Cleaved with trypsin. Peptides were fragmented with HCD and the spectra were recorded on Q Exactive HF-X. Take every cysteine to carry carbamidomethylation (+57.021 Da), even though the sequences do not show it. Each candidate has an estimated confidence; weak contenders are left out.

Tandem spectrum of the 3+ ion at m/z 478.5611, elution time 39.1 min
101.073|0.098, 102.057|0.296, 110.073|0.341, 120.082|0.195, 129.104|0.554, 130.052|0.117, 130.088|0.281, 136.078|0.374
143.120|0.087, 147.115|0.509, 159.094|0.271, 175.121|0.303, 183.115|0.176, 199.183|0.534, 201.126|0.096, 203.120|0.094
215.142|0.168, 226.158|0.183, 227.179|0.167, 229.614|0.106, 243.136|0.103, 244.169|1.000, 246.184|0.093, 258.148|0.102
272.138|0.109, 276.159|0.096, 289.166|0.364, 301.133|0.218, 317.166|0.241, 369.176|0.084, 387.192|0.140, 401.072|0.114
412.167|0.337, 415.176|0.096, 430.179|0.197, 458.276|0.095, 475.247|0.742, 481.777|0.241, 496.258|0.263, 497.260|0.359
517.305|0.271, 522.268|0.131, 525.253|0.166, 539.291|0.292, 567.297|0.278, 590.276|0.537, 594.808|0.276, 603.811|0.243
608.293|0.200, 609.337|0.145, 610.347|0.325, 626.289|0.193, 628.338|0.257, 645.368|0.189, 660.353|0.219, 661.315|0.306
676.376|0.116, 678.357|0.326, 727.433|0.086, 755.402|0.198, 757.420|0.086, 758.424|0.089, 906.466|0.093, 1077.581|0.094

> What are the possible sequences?
#1 EYHLTEADWNR (0.99)

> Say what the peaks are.
102.057,a1
110.073,immonium H
136.078,immonium Y
159.094,immonium W
175.121,y1
229.614,y3-NH3++
272.138,y2-NH3
289.166,y2
412.167,b3-H2O
430.179,b3
475.247,y3
525.253,b4-H2O
590.276,y4
661.315,y5